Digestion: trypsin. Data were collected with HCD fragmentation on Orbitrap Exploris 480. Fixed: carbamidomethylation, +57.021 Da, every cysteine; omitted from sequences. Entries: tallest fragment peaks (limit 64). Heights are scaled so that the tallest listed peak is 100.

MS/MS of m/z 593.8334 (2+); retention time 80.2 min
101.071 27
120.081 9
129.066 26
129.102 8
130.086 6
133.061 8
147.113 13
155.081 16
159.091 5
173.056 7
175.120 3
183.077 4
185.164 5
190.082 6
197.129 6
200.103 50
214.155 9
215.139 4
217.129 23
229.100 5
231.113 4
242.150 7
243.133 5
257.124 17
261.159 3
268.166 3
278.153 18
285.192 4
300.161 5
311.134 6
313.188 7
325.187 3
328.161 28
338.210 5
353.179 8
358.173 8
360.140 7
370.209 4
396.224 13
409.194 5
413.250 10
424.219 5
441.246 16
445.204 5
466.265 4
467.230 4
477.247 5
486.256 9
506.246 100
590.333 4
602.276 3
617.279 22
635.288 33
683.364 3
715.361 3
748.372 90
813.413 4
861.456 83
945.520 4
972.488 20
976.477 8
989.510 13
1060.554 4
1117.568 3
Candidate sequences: {"QLNQLLAQMK": "85%"}
Chemical formula: C51H91N15O15S
Calculated monoisotopic mass: 1185.6540 Da
Bond coverage: 5 of 9
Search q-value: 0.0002
Identified fragments: 147.113 (y1 +K), 278.153 (y2 +M), 477.247 (y4 +AQ), 590.333 (y5 +L), 945.520 (y8 +NQL), 242.150 (b2 +QL), 129.102 (y1-H2O), 130.086 (y1-NH3), 467.230 (b4-NH3), 101.071 (a1), 214.155 (a2)
Apparently also in the isolation window: AGAQLLEPMMK [z=2] - 129.066 (b2), 200.103 (b3), 328.161 (b4), 409.194 (y3), 441.246 (b5), 506.246 (y4), 635.288 (y5), 748.372 (y6), 861.456 (y7), 989.510 (y8), 1060.554 (y9), 1117.568 (y10)